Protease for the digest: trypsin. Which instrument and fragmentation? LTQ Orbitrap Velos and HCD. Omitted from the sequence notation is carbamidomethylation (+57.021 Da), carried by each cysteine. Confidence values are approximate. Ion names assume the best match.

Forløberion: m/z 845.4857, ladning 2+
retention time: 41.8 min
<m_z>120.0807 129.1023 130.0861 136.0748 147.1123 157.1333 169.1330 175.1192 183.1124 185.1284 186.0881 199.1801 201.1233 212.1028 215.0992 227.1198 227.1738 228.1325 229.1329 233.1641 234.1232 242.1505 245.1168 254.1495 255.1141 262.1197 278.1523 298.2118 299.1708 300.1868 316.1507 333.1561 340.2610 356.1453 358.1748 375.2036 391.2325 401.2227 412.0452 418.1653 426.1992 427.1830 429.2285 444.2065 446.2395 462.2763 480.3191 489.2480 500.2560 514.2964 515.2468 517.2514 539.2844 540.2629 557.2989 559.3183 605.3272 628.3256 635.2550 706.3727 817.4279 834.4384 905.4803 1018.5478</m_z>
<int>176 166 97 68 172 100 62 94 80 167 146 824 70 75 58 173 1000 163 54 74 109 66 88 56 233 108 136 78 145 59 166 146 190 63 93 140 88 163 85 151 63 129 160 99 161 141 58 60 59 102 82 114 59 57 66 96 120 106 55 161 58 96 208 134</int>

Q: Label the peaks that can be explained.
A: 120.08: imm F, 129.10: y1-18, 130.09: y1-17, 147.11: y1, 157.13: int. LA-28, 185.13: int. LA, 186.09: int. AN, 199.18: a2, 227.17: b2, 234.12: int. NF-28, 262.12: int. NF, 278.15: y2, 298.21: int. LLA, 299.17: int. LAN, 316.15: int. TE[+14.0157]A, 333.16: int. ANF, 340.26: b3, 375.20: int. NFL, 391.23: y3, 444.21: int. AQTE[+14.0157], 446.24: int. LANF, 462.28: y4, 605.33: y5, 706.37: y6, 817.43: y7-17, 834.44: y7, 905.48: y8, 1018.55: y9

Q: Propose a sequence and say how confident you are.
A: ILLANFLAQTE[+14.0157]ALMK (high, 90%)

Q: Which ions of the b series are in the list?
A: b2 and b3.

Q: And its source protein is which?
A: Glucose-6-phosphate isomerase (Gpi, P06745), residues 424 to 438 (shared; other genes: 1).

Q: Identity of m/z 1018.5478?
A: The peak at m/z 1018.5478 comes from y9, that is, the last 9 residues (LAQTEALMK), charge 1+.